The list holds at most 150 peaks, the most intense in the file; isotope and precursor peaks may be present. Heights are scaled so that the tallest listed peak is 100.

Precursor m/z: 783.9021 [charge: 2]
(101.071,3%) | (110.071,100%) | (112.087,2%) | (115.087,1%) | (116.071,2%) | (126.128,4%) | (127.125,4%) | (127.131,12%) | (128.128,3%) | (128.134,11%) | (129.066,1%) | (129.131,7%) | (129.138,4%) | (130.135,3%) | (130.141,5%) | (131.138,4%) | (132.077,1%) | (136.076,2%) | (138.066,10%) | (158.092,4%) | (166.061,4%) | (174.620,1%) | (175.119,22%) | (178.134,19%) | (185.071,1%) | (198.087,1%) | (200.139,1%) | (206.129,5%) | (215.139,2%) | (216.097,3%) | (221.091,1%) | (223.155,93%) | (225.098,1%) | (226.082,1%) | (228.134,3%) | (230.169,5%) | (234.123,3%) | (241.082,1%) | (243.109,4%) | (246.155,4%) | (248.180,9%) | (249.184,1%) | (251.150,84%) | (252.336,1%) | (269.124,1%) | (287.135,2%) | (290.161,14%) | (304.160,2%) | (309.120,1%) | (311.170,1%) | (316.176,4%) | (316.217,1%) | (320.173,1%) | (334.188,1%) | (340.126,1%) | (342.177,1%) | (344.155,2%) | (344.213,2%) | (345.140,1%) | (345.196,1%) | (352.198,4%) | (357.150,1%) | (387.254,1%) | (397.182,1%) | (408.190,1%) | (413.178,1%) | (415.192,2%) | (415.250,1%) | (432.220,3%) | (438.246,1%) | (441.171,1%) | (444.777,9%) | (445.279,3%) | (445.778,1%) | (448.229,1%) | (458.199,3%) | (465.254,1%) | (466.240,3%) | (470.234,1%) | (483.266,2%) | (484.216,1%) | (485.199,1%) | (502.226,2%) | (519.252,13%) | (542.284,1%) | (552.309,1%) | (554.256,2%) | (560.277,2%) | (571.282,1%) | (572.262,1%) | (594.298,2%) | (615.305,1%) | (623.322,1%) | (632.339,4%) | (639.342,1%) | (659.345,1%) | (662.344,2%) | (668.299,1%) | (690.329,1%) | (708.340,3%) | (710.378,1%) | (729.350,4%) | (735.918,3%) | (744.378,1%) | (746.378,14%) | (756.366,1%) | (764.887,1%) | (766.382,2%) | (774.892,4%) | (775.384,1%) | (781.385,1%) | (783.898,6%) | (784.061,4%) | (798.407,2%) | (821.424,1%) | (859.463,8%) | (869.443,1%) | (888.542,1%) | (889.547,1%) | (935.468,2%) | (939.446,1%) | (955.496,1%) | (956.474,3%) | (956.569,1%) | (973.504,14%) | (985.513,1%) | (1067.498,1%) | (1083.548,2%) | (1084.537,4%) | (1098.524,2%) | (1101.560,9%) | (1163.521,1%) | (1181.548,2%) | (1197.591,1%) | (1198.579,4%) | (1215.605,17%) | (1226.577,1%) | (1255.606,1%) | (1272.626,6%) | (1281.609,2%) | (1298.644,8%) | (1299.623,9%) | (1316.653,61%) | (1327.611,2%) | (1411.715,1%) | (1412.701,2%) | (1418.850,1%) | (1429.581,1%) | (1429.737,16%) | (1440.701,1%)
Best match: HLTNQNINISQER
Assignment confidence: very high, 99%
Other contenders: none
Modified residues: none
Chemical formula: C64H107N23O23
Theoretical neutral mass: 1565.7910 Da
Share of listed intensity explained: 79%
Cleavages seen: 12 of 12
Order not fixed by the main ion series: none
Peak annotations: 175.12 is y1, 304.16 is y2, 432.22 is y3, 519.25 is y4, 632.34 is y5, 746.38 is y6, 859.46 is y7, 973.50 is y8, 1101.56 is y9, 1215.61 is y10, 1316.65 is y11, 1429.74 is y12, 251.15 is b2, 352.20 is b3, 466.24 is b4, 594.30 is b5, 708.34 is b6, 821.42 is b7, 935.47 is b8, 158.09 is y1-NH3, 287.14 is y2-NH3, 415.19 is y3-NH3, 502.23 is y4-NH3, 615.31 is y5-NH3, 729.35 is y6-NH3, 955.50 is y8-H2O, 956.47 is y8-NH3, 1083.55 is y9-H2O, 1084.54 is y9-NH3, 542.28 is y9-H2O²⁺, 1197.59 is y10-H2O, 1198.58 is y10-NH3, 1298.64 is y11-H2O, 1299.62 is y11-NH3, 1411.72 is y12-H2O, 1412.70 is y12-NH3, 334.19 is b3-H2O, 448.23 is b4-H2O, 690.33 is b6-H2O, 623.32 is b11-H2O²⁺, 223.16 is a2, 438.25 is a4, 774.89 is prec-H2O²⁺, 775.38 is prec-NH3²⁺, 783.90 is prec²⁺, 198.09 is int TN-H2O, 200.14 is int NI-CO, 215.14 is int LT, 216.10 is int TN, 228.13 is int NI, 243.11 is int NQ, 342.18 is int NIN, 344.16 is int TNQ, 345.14 is int SQE, 357.15 is int NQN, 458.20 is int TNQN, 470.23 is int NQNI, 101.07 is immonium Q, 110.07 is immonium H, 112.09 is immonium R-NH3, 126.13 is reporter, 127.13 is reporter, 127.13 is reporter, 128.13 is reporter, 128.13 is reporter, 129.13 is reporter, 129.14 is reporter, 130.14 is reporter, 130.14 is reporter, 131.14 is reporter

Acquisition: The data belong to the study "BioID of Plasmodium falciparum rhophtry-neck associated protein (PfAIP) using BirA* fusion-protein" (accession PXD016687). The sample under study is from Plasmodium falciparum. Experimental condition: material: schizont-infected erythrocytes; genotype: PfAIP-2xFKBP-GFP with mCherry-FRB-BirA* ligase; extract: streptavidin enrichment of biotinylated proteins; method: TMT labelling, nanoLC-MS/MS Q Exactive Plus, positive DDA; mixed samples: rapalog-treated and untreated. Digestion: trypsin.